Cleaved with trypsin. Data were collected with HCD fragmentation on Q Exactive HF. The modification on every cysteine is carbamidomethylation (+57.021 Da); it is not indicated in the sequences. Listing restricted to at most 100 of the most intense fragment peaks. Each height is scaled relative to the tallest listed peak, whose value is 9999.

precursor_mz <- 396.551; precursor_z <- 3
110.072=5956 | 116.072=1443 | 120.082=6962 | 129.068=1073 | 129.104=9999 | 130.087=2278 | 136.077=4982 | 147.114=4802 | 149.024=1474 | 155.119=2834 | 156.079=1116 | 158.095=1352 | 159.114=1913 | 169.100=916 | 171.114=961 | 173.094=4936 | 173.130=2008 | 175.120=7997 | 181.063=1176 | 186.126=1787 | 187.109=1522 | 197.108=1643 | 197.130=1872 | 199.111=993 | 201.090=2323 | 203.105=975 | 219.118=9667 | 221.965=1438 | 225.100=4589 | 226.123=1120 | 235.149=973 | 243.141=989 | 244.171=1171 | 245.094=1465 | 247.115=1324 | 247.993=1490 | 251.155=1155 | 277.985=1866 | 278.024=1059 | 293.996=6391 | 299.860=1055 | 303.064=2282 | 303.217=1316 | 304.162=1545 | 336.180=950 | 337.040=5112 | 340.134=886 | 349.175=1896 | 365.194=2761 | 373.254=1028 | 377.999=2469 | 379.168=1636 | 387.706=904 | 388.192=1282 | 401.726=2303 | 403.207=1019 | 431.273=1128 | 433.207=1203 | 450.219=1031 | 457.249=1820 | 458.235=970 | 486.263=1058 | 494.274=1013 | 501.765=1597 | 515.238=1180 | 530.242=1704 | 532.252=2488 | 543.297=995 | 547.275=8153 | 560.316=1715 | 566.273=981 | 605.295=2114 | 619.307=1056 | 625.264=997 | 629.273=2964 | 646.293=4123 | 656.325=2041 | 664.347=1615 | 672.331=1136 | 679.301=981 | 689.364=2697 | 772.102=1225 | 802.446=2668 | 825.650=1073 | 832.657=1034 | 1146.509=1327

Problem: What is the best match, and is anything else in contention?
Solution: GKAELEEQKR (99%)

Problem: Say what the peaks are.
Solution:
y1-NH3: 158.095
b2-NH3: 169.100
y1: 175.120
b2: 186.126
y2: 303.217
y5-H2O++: 336.180
y6++: 401.726
y3: 431.273
y7-H2O++: 457.249
y8++: 501.765
y4-NH3: 543.297
y4: 560.316
y5-NH3: 672.331
y5: 689.364
y6: 802.446

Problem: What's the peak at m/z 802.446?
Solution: m/z 802.446 is y6: the last 6 residues (LEEQKR), charge 1+.

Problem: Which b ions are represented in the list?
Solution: b2.